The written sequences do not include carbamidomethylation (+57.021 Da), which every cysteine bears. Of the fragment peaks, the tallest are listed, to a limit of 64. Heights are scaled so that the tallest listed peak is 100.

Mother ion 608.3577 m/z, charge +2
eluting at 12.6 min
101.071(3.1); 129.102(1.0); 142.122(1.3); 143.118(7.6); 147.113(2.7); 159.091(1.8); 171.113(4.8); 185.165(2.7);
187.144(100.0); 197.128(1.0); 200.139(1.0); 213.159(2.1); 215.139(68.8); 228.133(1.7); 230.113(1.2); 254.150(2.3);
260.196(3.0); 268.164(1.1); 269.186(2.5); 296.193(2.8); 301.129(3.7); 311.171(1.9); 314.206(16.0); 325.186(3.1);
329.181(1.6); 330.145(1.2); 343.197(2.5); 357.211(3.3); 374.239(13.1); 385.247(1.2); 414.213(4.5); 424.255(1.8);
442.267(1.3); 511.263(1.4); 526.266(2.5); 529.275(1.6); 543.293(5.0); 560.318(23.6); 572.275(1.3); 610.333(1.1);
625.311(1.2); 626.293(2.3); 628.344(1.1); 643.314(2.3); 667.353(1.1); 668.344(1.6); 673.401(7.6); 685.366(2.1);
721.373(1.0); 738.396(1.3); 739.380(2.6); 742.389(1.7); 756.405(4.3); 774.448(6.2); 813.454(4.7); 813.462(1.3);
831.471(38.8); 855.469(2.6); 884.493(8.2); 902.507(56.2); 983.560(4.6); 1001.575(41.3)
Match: TLVAGTIWNLK
Reliability: very strong
Monoisotopic mass: 1214.7023 Da; Precursor mass error: -1.2 ppm; Intensity explained: 89%; Backbone bonds with an ion: 9 of 10; Order not fixed by the main ion series: T1-L2
Ion assignments:
- y1-H2O, 129.102
- int. VA-CO, 143.118
- y1, 147.113
- imm(W), 159.091
- int. VA, 171.113
- int. LV-CO, 185.165
- a2, 187.144
- b2-H2O, 197.128
- int. NL-CO, 200.139
- int. LV, 213.159
- b2, 215.139
- int. NL, 228.133
- int. AGT, 230.113
- y2, 260.196
- b3-H2O, 296.193
- int. WN, 301.129
- b3, 314.206
- int. VAGT, 329.181
- int. AGTI, 343.197
- y3-NH3, 357.211
- y3, 374.239
- b4, 385.247
- int. IWN, 414.213
- b5-H2O, 424.255
- b5, 442.267
- y4-NH3, 543.293
- y4, 560.318
- y5, 673.401
- y6, 774.448
- y7-H2O, 813.462
- y7, 831.471
- y8-H2O, 884.493
- y8, 902.507
- y9-H2O, 983.560
- y9, 1001.575

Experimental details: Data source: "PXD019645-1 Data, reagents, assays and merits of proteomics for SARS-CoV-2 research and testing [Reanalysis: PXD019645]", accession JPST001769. For digestion, trypsin was used. The peptides were measured on Orbitrap Fusion Lumos.